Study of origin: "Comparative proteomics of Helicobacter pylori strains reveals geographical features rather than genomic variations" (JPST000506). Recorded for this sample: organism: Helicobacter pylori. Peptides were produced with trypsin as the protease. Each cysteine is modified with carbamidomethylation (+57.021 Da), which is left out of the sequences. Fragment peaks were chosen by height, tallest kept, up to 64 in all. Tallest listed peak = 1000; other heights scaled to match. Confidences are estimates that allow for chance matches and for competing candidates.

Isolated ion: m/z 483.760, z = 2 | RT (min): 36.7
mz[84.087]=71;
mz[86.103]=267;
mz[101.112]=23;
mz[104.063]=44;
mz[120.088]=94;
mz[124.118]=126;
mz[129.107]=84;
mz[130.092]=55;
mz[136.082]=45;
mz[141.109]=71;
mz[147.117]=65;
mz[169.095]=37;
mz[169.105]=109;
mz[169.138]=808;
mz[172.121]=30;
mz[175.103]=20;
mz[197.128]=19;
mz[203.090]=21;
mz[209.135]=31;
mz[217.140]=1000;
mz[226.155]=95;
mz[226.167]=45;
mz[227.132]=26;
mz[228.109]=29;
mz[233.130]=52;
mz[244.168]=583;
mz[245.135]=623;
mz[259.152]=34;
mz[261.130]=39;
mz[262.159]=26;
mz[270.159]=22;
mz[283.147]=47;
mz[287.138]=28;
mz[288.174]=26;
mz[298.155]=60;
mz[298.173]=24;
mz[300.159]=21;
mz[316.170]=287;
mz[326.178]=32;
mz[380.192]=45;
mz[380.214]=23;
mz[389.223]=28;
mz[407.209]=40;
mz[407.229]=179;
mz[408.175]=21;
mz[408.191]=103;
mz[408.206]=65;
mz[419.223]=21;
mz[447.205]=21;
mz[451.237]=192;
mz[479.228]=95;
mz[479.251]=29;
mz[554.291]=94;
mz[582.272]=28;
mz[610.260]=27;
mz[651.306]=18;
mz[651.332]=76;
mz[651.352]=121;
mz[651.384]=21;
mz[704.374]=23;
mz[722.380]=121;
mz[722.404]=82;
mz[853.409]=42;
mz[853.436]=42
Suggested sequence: LMAPFYPK
Reliability: near certain, 99%
Molecular formula: C48H71N9O10S
Share of listed intensity explained: 55%
Bond coverage: 7 of 7
Protein's organism: Helicobacter pylori
Measured neutral mass: 965.505 Da
Labelled peaks:
mz[84.087]=71 (unassigned);
mz[86.103]=267 (unassigned);
mz[101.112]=23 (unassigned);
mz[104.063]=44 (unassigned);
mz[120.088]=94 (unassigned);
mz[124.118]=126 (unassigned);
mz[129.107]=84 (unassigned);
mz[130.092]=55 (unassigned);
mz[136.082]=45 (unassigned);
mz[141.109]=71 (unassigned);
mz[147.117]=65 (y1+);
mz[169.095]=37 (internal-AP);
mz[169.105]=109 (unassigned);
mz[169.138]=808 (unassigned);
mz[172.121]=30 (unassigned);
mz[175.103]=20 (unassigned);
mz[197.128]=19 (unassigned);
mz[203.090]=21 (unassigned);
mz[209.135]=31 (unassigned);
mz[217.140]=1000 (a2+);
mz[226.155]=95 (y2-H2O+);
mz[226.167]=45 (unassigned);
mz[227.132]=26 (y2-NH3+);
mz[228.109]=29 (unassigned);
mz[233.130]=52 (unassigned);
mz[244.168]=583 (y2+);
mz[245.135]=623 (b2+);
mz[259.152]=34 (unassigned);
mz[261.130]=39 (unassigned);
mz[262.159]=26 (unassigned);
mz[270.159]=22 (unassigned);
mz[283.147]=47 (unassigned);
mz[287.138]=28 (unassigned);
mz[288.174]=26 (a3+);
mz[298.155]=60 (b3-H2O+);
mz[298.173]=24 (unassigned);
mz[300.159]=21 (unassigned);
mz[316.170]=287 (b3+);
mz[326.178]=32 (y5++);
mz[380.192]=45 (unassigned);
mz[380.214]=23 (unassigned);
mz[389.223]=28 (y3-H2O+);
mz[407.209]=40 (unassigned);
mz[407.229]=179 (y3+);
mz[408.175]=21 (unassigned);
mz[408.191]=103 (internal-PFY);
mz[408.206]=65 (unassigned);
mz[419.223]=21 (unassigned);
mz[447.205]=21 (internal-MAPF);
mz[451.237]=192 (unassigned);
mz[479.228]=95 (internal-APFY);
mz[479.251]=29 (unassigned);
mz[554.291]=94 (y4+);
mz[582.272]=28 (unassigned);
mz[610.260]=27 (unassigned);
mz[651.306]=18 (unassigned);
mz[651.332]=76 (unassigned);
mz[651.352]=121 (y5+);
mz[651.384]=21 (unassigned);
mz[704.374]=23 (unassigned);
mz[722.380]=121 (y6+);
mz[722.404]=82 (unassigned);
mz[853.409]=42 (unassigned);
mz[853.436]=42 (y7+)